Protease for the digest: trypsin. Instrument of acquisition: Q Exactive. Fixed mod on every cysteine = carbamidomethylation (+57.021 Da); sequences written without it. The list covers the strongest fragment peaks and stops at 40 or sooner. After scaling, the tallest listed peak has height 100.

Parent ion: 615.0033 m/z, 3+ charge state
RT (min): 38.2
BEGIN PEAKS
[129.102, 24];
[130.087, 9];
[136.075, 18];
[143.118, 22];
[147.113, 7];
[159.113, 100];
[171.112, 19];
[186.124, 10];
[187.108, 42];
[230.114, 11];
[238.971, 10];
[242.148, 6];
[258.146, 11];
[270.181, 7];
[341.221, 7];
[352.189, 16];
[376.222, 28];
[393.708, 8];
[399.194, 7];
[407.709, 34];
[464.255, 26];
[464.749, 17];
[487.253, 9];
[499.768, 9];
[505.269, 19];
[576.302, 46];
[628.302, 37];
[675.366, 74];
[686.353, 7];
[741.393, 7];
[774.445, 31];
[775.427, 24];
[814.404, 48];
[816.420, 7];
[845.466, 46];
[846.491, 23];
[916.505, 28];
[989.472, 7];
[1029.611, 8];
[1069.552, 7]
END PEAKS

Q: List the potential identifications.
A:
1) SVGKANEQLAAVVAETQK (99%)

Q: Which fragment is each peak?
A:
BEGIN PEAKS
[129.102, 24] y1-H2O;
[130.087, 9] y1-NH3;
[136.075, 18] unassigned;
[143.118, 22] int(AV-CO);
[147.113, 7] y1;
[159.113, 100] a2;
[171.112, 19] int(AV);
[186.124, 10] int(GK);
[187.108, 42] b2;
[230.114, 11] int(TQ);
[238.971, 10] unassigned;
[242.148, 6] unassigned;
[258.146, 11] y2-NH3;
[270.181, 7] int(AVV);
[341.221, 7] int(AAVV);
[352.189, 16] unassigned;
[376.222, 28] y3;
[393.708, 8] unassigned;
[399.194, 7] b8-NH3++;
[407.709, 34] b8++;
[464.255, 26] b9++;
[464.749, 17] unassigned;
[487.253, 9] y4-H2O;
[499.768, 9] b10++;
[505.269, 19] y4;
[576.302, 46] y5;
[628.302, 37] unassigned;
[675.366, 74] y6;
[686.353, 7] b7;
[741.393, 7] unassigned;
[774.445, 31] y7;
[775.427, 24] unassigned;
[814.404, 48] b8;
[816.420, 7] unassigned;
[845.466, 46] y8;
[846.491, 23] unassigned;
[916.505, 28] y9;
[989.472, 7] unassigned;
[1029.611, 8] y10;
[1069.552, 7] b11
END PEAKS

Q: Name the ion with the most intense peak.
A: The signal at m/z 159.113 corresponds to a2, namely the first 2 residues (SV), charge 1+, minus CO.